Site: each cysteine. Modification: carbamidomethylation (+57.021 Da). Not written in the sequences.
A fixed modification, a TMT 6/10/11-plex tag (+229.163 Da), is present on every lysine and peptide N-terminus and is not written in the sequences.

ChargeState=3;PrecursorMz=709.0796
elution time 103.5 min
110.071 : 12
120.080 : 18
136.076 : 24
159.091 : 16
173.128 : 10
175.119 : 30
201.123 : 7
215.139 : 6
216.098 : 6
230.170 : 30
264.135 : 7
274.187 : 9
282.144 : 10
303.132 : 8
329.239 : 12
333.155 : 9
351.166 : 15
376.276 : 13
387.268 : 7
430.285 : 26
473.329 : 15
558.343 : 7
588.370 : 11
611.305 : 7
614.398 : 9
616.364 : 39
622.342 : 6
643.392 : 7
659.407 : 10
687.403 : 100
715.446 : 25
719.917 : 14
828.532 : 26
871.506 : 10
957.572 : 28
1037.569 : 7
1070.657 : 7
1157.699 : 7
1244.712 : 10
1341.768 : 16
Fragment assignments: 175.119: y1 | 274.187: y2 | 387.268: y3 | 614.398: y5 | 715.446: y6 | 828.532: y7 | 957.572: y8 | 1070.657: y9 | 1244.712: y11 | 1341.768: y12 | 719.917: y13^2 | 329.239: b1 | 430.285: b2 | 616.364: b3 | 687.403: b4 | 1037.569: b8-H2O | 588.370: a3 | 659.407: a4 | 173.128: int SI-CO | 201.123: int SI | 215.139: int LT | 216.098: int TN | 264.135: int PPS-H2O | 282.144: int PPS | 611.305: int PPSSIE | 159.091: immonium W | 230.170: cleaved tag
Hits:
- VTWAPPSSIELTNLLVR (confidence 99%)
Modified residues: only the fixed ones
Precursor error: +1.1 ppm
Bonds covered: 14 of 16
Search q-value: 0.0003
Neutral mass: 2124.217 Da

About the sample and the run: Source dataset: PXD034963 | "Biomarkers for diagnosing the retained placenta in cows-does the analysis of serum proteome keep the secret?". Species sampled: Bos taurus. Sample conditions: material: serum; time: 12-24 h after calving; mixed groups: retained placenta and physiologic puerperium samples plus pooled internal standard. The peptides come from proteins digested with trypsin. The spectra were recorded on Q Exactive.